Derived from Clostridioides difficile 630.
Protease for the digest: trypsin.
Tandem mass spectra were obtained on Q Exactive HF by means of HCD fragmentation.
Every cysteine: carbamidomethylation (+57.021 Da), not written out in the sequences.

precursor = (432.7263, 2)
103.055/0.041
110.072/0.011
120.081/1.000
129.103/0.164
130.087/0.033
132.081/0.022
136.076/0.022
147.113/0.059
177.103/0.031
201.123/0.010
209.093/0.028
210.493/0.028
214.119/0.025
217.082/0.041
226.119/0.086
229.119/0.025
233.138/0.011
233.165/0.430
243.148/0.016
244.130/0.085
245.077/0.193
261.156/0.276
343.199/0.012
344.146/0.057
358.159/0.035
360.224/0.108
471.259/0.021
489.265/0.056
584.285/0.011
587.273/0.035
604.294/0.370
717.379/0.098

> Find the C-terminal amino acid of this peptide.
Lysine, K.

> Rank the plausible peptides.
FIDEVNK (almost certain, 99%)

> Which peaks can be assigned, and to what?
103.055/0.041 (unknown)
110.072/0.011 (unknown)
120.081/1.000 (immonium F)
129.103/0.164 (y1-H2O)
130.087/0.033 (y1-NH3)
132.081/0.022 (unknown)
136.076/0.022 (unknown)
147.113/0.059 (y1)
177.103/0.031 (unknown)
201.123/0.010 (int. ID-CO)
209.093/0.028 (unknown)
210.493/0.028 (unknown)
214.119/0.025 (int. VN)
217.082/0.041 (int. DE-CO)
226.119/0.086 (unknown)
229.119/0.025 (int. ID)
233.138/0.011 (unknown)
233.165/0.430 (a2)
243.148/0.016 (b2-H2O)
244.130/0.085 (y2-NH3)
245.077/0.193 (int. DE)
261.156/0.276 (b2)
343.199/0.012 (y3-NH3)
344.146/0.057 (int. DEV)
358.159/0.035 (int. IDE)
360.224/0.108 (y3)
471.259/0.021 (y4-H2O)
489.265/0.056 (y4)
584.285/0.011 (unknown)
587.273/0.035 (y5-NH3)
604.294/0.370 (b5)
717.379/0.098 (y6)

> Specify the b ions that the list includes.
b2 and b5.

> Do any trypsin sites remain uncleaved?
Missed sites: 0.